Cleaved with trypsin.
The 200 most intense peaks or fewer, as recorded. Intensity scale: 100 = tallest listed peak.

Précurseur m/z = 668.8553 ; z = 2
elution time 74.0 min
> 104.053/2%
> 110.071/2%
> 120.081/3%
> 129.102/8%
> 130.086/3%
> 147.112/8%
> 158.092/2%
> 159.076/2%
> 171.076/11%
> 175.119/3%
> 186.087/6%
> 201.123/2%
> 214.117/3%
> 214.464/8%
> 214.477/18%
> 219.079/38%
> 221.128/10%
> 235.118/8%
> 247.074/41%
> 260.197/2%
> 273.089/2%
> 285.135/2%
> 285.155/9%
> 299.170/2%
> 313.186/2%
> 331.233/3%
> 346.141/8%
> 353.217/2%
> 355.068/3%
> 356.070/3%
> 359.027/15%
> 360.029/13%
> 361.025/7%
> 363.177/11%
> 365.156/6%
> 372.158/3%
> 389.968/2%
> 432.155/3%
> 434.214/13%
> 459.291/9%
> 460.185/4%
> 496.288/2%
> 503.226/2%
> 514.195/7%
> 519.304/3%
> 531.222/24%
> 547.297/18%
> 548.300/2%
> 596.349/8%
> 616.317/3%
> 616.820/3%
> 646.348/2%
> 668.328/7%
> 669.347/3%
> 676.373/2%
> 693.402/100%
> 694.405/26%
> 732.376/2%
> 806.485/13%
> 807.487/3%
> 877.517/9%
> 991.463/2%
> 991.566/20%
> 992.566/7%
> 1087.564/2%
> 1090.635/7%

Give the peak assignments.
147.112 y1 +K | 260.197 y2 +I | 331.233 y3 +A | 459.291 y4 +Q | 596.349 y5 +H | 693.402 y6 +P | 806.485 y7 +I | 877.517 y8 +A | 991.566 y9 +N | 496.288 y9 2+ | 1090.635 y10 +V | 247.074 b2 +DM | 346.141 b3 +V | 460.185 b4 +N | 531.222 b5 +A | 129.102 y1-H2O | 130.086 y1-NH3 | 676.373 y6-NH3 | 514.195 b5-NH3 | 219.079 a2 | 503.226 a5 | 158.092 internal-NA-CO | 186.087 internal-NA | 214.117 internal-VN | 235.118 internal-PH | 285.155 internal-VNA | 299.170 internal-NAI | 313.186 internal-QAI | 363.177 internal-PHQ | 434.214 internal-PHQA | 547.297 internal-PHQAI | 104.053 Imm-M | 110.071 Imm-H | 548.300 internal-PHQAI iso1 | 694.405 y6 iso1 | 807.487 y7 iso1 | 992.566 y9 iso1

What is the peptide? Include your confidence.
DMVNAIPHQAIK (near certain)

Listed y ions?
y1, y2, y3, y4, y5, y6, y7, y8, y9 and y10.

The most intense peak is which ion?
m/z 693.402 represents y6, namely the last 6 residues (PHQAIK), charge 1+.

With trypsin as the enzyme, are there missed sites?
None.

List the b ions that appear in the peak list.
b2, b3, b4 and b5.